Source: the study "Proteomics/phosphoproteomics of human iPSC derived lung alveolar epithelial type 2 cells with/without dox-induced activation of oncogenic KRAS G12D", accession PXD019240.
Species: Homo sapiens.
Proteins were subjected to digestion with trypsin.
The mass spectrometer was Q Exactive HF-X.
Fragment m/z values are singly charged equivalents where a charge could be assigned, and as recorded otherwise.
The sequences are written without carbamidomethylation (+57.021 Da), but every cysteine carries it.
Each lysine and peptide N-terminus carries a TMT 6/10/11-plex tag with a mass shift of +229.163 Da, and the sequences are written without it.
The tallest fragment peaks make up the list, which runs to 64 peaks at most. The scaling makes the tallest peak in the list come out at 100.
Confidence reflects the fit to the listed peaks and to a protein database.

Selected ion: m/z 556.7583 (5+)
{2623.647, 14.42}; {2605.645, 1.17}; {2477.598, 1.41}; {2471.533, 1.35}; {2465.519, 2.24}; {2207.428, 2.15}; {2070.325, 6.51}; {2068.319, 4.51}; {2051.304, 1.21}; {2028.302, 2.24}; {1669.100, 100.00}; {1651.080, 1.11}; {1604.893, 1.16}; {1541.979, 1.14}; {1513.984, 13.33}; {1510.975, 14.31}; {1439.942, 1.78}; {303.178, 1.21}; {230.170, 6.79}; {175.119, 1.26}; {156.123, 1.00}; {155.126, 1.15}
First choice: AKPKPPKQAQKEQR
Confidence: tentative, 60%
Interpreted peaks:
175.119	y1
230.170	intact tag
303.178	y2
2477.598	b12
2605.645	b13